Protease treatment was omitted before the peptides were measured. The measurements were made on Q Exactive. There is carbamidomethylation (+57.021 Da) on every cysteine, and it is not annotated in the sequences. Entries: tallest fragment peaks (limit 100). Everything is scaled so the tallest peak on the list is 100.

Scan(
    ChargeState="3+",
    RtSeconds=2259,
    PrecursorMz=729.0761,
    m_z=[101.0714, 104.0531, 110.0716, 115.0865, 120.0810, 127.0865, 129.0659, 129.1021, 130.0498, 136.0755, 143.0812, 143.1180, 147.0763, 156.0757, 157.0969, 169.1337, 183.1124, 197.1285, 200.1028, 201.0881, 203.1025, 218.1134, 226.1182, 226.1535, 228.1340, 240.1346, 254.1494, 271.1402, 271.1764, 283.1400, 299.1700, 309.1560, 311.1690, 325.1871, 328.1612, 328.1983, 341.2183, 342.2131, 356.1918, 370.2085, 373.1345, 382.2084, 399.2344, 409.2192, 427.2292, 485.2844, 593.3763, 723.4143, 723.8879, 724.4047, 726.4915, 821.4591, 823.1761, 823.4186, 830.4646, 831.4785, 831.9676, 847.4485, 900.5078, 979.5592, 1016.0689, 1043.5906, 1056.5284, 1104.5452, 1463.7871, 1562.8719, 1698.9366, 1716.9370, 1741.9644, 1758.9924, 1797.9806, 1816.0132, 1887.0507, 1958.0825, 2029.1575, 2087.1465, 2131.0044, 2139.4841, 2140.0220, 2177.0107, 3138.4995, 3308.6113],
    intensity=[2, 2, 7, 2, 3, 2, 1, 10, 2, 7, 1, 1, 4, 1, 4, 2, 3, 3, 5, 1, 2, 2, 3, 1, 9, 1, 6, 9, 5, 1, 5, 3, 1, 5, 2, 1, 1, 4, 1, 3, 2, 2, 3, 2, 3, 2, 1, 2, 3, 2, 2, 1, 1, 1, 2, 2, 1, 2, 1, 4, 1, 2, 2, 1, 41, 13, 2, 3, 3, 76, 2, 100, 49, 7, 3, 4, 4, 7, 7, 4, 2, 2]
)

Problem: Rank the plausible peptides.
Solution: VGAAAGPVVPPCPGRIRHFKV
Conf.: 99%

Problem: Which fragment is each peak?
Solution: internal GA-CO (101.0714), imm(H) (110.0716), internal AA-CO (115.0865), imm(F) (120.0810), internal GA (129.0659), a2 (129.1021), internal AA (143.0812), b2 (157.0969), y3++ (197.1285), internal GAA (200.1028), internal AGP (226.1182), b3 (228.1340), internal GPV (254.1494), internal GAAA (271.1402), a4 (271.1764), b4 (299.1700), internal AGPV (325.1871), a5 (342.2131), b5 (370.2085), a6 (399.2344), b6-H2O (409.2192), b6 (427.2292), y12-NH3++ (723.8879), y14++ (831.4785), y13 (1562.8719), y15-NH3 (1741.9644), y15 (1758.9924), y16 (1816.0132), y17 (1887.0507), y18 (1958.0825)

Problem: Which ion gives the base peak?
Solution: The ion observed at m/z 1816.0132 is y16. It represents the last 16 residues (GPVVPPCPGRIRHFKV), charge 1+.

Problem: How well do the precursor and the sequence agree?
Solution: We calculate m/z 729.0774, so the error is -1.7 ppm.

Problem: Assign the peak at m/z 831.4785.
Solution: Identity of m/z 831.4785: y14++ - the last 14 residues (VVPPCPGRIRHFKV), charge 2+.

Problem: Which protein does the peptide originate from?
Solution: Alpha-2-HS-glycoprotein (AHSG, P02765), residues 347 to 367.